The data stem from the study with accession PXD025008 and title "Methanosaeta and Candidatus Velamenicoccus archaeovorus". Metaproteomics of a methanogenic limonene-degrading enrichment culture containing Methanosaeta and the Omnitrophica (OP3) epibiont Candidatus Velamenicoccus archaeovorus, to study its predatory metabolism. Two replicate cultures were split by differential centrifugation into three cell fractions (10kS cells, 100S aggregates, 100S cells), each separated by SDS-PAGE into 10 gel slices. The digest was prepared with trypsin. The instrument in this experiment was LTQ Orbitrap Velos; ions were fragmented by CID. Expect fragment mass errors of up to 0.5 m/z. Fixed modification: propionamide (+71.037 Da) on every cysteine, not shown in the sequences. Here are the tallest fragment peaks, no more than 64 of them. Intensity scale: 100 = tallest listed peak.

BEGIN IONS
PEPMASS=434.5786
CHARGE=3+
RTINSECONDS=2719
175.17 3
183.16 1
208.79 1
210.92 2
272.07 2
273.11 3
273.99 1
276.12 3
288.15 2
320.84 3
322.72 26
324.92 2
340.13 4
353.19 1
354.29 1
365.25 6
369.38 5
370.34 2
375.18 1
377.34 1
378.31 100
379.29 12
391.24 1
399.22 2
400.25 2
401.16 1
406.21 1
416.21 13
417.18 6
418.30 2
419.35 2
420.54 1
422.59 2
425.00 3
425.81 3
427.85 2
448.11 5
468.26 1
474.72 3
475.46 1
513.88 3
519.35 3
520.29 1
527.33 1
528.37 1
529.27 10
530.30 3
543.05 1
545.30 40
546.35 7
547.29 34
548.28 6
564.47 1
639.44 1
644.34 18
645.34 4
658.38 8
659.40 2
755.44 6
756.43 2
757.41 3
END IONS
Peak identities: 175.17 y1, 273.11 y4^2+, 276.12 b2, 288.15 y2, 322.72 b6^2+, 378.31 y6^2+, 416.21 y3, 513.88 y9^2+, 529.27 b5-H2O, 545.30 y4, 546.35 y4 iso1, 547.29 b5, 548.28 b5 iso1, 644.34 b6, 645.34 b6 iso1, 658.38 y5, 659.40 y5 iso1, 755.44 y6, 756.43 y6 iso1, 757.41 b7
Peptide: FQTAVPIEQLR - 0.99
Mods: none
Molecular formula: C59H96N16O17
Share of listed intensity explained: 75%
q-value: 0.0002